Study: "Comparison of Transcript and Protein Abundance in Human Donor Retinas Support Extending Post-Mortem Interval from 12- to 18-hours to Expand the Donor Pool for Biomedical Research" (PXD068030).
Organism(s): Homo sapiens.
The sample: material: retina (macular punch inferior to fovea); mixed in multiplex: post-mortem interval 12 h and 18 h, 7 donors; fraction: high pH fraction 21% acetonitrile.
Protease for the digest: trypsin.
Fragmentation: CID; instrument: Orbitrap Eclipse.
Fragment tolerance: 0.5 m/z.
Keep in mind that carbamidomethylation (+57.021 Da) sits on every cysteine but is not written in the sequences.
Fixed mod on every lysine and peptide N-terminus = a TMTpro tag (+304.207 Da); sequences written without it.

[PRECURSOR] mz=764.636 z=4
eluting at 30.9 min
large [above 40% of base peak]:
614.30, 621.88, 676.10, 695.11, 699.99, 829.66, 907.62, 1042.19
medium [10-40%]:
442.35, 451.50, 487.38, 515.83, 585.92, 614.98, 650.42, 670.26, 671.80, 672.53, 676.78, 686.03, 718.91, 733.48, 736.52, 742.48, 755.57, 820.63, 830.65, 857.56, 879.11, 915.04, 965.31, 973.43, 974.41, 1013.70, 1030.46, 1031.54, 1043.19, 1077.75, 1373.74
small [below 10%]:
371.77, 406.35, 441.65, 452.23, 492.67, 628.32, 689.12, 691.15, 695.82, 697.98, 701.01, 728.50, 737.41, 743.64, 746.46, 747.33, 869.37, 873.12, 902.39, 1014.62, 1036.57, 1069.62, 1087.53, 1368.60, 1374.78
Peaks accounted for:
y1: 451.50
y5 2+: 585.92
y6 2+: 614.30
y7 2+: 671.80
y8 2+: 736.52
y10 2+: 829.66
y11 2+: 879.11
y12 2+: 907.62
y13 2+: 965.31
y14 2+: 1013.70
y14 3+: 676.10
y15 2+: 1042.19
y15 3+: 695.11
y16 2+: 1077.75
y16 3+: 718.91
b1: 442.35
b3: 628.32
b4: 742.48
b4 2+: 371.77
b5: 902.39
b6: 973.43
b6 2+: 487.38
b7: 1030.46
b7 2+: 515.83
b9 2+: 621.88
b10 2+: 650.42
b11 2+: 699.99
b14 2+: 857.56
b15 2+: 915.04
b18 2+: 1036.57
b20 3+: 869.37
y10-H2O 2+: 820.63
b12-H2O 2+: 755.57
b6 isotope: 974.41
b7 isotope: 1031.54
Peptide: HADNCAGPDGVEGEN[+0.9840]GGETKK - 98%
Theoretical neutral mass: 3054.5134 Da; Bond coverage: 16 of 20; Source protein: Transcriptional repressor CTCF (CTCF, P49711); Protein positions: 573-593; Precursor neutral mass: 3054.515 Da; Order not fixed by the main ion series: A2-D3, E12-G13, G17-E18, T19-K20